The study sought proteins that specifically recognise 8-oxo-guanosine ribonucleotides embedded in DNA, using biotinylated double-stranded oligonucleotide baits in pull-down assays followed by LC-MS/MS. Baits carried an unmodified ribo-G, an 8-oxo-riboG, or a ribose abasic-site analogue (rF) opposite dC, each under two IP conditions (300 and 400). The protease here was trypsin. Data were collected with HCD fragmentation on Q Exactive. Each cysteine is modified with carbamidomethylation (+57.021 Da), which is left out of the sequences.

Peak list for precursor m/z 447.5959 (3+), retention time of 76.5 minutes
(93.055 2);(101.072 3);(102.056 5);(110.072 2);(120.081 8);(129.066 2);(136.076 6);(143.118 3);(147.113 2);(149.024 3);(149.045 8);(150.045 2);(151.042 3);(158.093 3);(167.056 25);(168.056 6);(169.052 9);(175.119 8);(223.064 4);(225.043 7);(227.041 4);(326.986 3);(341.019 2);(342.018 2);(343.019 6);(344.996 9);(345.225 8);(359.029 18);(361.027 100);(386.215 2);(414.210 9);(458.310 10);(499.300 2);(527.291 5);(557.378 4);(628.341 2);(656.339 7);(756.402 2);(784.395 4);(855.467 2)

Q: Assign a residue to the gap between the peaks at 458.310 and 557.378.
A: Between the peaks lies a gap of 99.068, matching valine (V), for which the residue mass is 99.068.

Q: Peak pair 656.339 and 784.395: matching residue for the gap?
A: Subtraction gives 128.056, which matches the residue mass of glutamine (Q) (128.059).

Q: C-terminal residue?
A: Residue: arginine (R).

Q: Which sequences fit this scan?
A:
- RQELEQVLGIR - 99%

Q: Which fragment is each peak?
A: 458.310 y4; 414.210 b3; 175.119 y1; 345.225 y3; 656.339 b5; 102.056 imm. E; 527.291 b4; 557.378 y5; 784.395 b6; 101.072 imm. Q; 158.093 y1-NH3; 628.341 a5; 386.215 a3; 499.300 a4; 756.402 a6

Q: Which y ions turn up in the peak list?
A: y1, y3, y4 and y5.

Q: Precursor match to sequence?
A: The error is +6.5 ppm relative to the theoretical m/z of 447.5930.

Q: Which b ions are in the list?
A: b3, b4, b5 and b6.

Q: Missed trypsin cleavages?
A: 1, located after R1.